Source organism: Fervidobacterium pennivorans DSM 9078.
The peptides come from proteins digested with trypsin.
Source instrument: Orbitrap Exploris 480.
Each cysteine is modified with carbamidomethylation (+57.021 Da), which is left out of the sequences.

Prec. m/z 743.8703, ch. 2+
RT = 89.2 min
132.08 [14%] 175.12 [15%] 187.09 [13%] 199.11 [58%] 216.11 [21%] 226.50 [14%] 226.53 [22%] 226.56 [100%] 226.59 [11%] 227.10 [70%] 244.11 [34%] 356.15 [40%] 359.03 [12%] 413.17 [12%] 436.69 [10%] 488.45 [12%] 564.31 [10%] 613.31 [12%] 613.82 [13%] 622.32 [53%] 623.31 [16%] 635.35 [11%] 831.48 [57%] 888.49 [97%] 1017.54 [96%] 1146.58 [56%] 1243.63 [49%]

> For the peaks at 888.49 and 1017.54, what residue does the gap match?
The gap is 129.05, which matches glutamate (E), residue mass 129.04.

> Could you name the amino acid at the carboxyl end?
Arginine [R].

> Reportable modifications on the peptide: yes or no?
No modification to report.

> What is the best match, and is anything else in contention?
GWPEEGPVAEFLR
Reliability: confident

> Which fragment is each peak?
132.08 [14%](none) 175.12 [15%](y1) 187.09 [13%](none) 199.11 [58%](internal-PE-CO) 216.11 [21%](a2) 226.50 [14%](none) 226.53 [22%](none) 226.56 [100%](none) 226.59 [11%](none) 227.10 [70%](internal-PE) 244.11 [34%](b2) 356.15 [40%](internal-PEE) 359.03 [12%](none) 413.17 [12%](internal-PEEG) 436.69 [10%](none) 488.45 [12%](none) 564.31 [10%](y4) 613.31 [12%](y11-H2O 2+) 613.82 [13%](none) 622.32 [53%](y11 2+) 623.31 [16%](none) 635.35 [11%](y5) 831.48 [57%](y7) 888.49 [97%](y8) 1017.54 [96%](y9) 1146.58 [56%](y10) 1243.63 [49%](y11)

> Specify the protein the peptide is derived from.
Phosphate-binding protein (Ferpe_1794, H9UEA4), residues 241 to 253.

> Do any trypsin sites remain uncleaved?
None.

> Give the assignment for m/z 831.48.
The identity of the m/z 831.48 peak is y7: the last 7 residues (PVAEFLR), charge 1+.

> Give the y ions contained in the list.
y1, y4, y5, y7, y8, y9, y10 and y11.